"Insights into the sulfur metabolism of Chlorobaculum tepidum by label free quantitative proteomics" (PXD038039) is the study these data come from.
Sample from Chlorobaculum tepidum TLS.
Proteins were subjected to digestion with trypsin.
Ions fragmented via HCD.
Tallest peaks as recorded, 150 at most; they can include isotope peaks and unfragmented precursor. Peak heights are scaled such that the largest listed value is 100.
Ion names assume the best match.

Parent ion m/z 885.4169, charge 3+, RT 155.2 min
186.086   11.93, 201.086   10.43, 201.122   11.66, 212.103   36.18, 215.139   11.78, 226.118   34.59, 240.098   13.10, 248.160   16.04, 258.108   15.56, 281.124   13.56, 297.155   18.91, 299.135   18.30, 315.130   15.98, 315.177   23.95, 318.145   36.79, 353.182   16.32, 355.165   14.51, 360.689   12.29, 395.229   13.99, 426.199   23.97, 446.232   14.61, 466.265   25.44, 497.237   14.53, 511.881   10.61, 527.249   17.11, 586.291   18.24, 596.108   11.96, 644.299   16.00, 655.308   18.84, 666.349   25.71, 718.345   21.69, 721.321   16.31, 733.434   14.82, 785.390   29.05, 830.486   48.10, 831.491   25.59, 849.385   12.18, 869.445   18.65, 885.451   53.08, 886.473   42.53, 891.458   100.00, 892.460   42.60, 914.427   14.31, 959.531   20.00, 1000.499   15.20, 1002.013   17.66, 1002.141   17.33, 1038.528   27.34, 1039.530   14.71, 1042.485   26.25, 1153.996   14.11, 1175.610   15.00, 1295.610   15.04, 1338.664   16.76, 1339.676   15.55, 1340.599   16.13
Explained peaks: 248.160 -> y2 | 395.229 -> y3 | 466.265 -> y4 | 666.349 -> y6 | 891.458 -> y8 | 446.232 -> y8++ | 1038.528 -> y9 | 1295.610 -> y11 | 318.145 -> b3-H2O | 1340.599 -> b12-H2O | 281.124 -> internal-PNS-H2O | 297.155 -> internal-PQA | 299.135 -> internal-PNS | 426.199 -> internal-PQAE | 497.237 -> internal-PQAEA | 527.249 -> internal-PNSVE | 644.299 -> internal-PQAEAF | 655.308 -> internal-PNSVEQ | 892.460 -> y8 13C | 1039.530 -> y9 13C
Candidate: STFAYDYLPNSVEQFPQAEAFTK isolated at M+1
Confidence: strong
Molecular formula: C123H173N27O39
Matched intensity: 40%
Backbone bonds with an ion: 7 of 22
Precursor neutral mass: 2653.229 Da (M+1 peak)
Likely co-fragmented peptide: ELNNENIDVIYYTDEPQVFIAR (3+, m/z 885.77): 733.434 -> y6 | 830.486 -> y7 | 959.531 -> y8 | 1175.610 -> y10 | 1338.664 -> y11